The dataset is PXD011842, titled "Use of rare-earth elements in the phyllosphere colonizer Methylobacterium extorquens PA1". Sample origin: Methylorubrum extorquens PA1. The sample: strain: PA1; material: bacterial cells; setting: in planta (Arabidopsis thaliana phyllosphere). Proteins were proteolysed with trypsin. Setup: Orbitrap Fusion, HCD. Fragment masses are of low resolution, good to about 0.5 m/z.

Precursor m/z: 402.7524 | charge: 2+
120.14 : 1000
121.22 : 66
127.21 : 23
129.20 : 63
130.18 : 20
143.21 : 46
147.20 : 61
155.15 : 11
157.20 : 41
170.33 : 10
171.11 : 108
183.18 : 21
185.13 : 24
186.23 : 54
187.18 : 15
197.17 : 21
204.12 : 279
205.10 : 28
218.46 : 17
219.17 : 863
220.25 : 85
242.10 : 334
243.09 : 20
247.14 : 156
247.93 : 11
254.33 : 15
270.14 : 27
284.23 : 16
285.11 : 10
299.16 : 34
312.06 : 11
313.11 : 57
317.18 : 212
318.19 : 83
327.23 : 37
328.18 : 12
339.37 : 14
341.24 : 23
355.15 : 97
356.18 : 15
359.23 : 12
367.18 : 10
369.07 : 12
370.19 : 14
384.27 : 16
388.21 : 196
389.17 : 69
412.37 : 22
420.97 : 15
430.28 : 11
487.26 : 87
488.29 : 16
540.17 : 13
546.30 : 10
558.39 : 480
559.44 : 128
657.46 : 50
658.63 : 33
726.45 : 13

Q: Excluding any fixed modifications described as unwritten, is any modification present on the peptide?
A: None to report.

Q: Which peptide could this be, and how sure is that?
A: FVAVALGK
Posterior probability: 0.99
Runners-up: none found

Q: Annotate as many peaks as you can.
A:
147.20	y1
204.12	y2
219.17	a2
247.14	b2
299.16	y3-H2O
317.18	y3
318.19	b3
388.21	y4
389.17	y4 isotope
487.26	y5
558.39	y6
559.44	y6 isotope
657.46	y7

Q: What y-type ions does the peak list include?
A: y1, y2, y3, y4, y5, y6 and y7.

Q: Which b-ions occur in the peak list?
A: b2 and b3.